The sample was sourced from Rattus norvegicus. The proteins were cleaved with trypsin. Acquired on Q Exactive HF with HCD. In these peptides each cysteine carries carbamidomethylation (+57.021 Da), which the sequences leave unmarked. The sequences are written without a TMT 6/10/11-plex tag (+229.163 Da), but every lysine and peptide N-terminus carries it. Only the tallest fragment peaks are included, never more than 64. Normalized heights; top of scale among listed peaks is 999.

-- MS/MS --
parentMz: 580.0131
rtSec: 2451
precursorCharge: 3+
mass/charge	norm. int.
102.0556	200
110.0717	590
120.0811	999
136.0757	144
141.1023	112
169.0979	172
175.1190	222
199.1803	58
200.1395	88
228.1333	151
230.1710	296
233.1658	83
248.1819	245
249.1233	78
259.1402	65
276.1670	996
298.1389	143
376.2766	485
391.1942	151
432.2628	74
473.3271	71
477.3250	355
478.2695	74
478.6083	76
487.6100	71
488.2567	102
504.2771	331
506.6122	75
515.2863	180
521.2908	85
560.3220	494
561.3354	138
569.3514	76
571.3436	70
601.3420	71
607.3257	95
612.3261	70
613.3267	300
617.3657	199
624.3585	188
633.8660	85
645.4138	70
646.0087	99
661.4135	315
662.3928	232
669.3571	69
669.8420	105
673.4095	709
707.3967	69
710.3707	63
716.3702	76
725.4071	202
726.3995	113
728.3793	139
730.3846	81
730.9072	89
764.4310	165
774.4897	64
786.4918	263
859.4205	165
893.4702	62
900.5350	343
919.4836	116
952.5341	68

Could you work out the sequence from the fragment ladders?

With m/z 580.0131 and charge 3+, the precursor has a neutral mass of 1737.017 Da.

y series, read from the C-terminus, beginning at water plus a proton (19.018):
y1 376.2766: +357.2588 = K(+229.16)
y2 477.3250: +101.0484 = T
y3 624.3585: +147.0335 = M(+15.99)
y4 725.4071: +101.0486 = T
y6 952.5341: +227.1270 = a gap consistent with A + R, or L/I + N, or Q + V
Gap between the last y ion and the whole peptide (MH+): 785.49 = unidentified residues

b series, read from the N-terminus, beginning at a proton (1.007):
b2 432.2628: +431.2555 = a gap consistent with A + M, or T + T, after taking off the terminal +229.16
b3 560.3220: +128.0592 = Q
b4 673.4095: +113.0875 = L/I
b5 786.4918: +113.0823 = L/I
b6 900.5350: +114.0432 = N

Given the precursor mass, the b ion at 900.5350 and the y ion at 725.4071 break bonds that are 113.09 apart: L/I

These singly charged ions give only part of the sequence: [gap 431.2555]QLLNLTM(ox)TK. Mass does not tell L from I, so L stands for either.

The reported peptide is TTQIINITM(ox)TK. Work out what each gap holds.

431.2555: (tmt)-TT, 431.258 by calculation
Total: 1737.011 Da calculated, 1737.017 Da from the precursor.

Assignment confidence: secure
Assigned peaks:
230.1710 tag ion
376.2766 y1
432.2628 b2
477.3250 y2
560.3220 b3
624.3585 y3
645.4138 a4
673.4095 b4
707.3967 y4-H2O
725.4071 y4
774.4897 y5-CH4SO
786.4918 b5
900.5350 b6
952.5341 y6